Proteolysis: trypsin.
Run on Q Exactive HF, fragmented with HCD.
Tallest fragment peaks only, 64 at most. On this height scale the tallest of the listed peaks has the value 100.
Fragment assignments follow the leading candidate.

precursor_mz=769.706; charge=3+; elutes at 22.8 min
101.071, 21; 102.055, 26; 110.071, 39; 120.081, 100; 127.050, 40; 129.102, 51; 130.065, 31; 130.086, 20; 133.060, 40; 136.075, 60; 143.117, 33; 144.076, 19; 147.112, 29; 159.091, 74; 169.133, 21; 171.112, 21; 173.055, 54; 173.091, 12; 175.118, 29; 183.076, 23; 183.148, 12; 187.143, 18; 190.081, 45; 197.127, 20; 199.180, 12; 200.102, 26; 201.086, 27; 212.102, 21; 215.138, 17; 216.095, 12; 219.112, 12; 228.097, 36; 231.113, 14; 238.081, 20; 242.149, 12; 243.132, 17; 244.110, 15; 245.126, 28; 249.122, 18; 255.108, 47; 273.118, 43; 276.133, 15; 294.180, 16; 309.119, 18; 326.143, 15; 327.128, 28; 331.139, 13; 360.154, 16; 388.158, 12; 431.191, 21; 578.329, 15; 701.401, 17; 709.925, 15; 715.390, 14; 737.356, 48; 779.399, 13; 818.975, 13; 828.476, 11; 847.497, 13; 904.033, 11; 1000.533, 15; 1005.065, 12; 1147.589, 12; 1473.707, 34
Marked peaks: y1 +K = 147.112, y2 +F = 294.180, y5 +GNI = 578.329, y6 +H = 715.390, y7 +L = 828.476, y10 +FGD = 1147.589, y13 +PND = 1473.707, y13^2 = 737.356, b2 +(+57.02)-NT = 273.118, y1-18 = 129.102, y1-17 = 130.086, b2-18 = 255.108, b3-18 = 326.143, b3-17 = 327.128, a1 = 144.076, a2 = 245.126, imm. E = 102.055, imm. H = 110.071, imm. F = 120.081
Hits: {"(+57.02)-NTAEFTIPNDFGDLHGNIFK": 0.40}
Observed mass: 2306.096 Da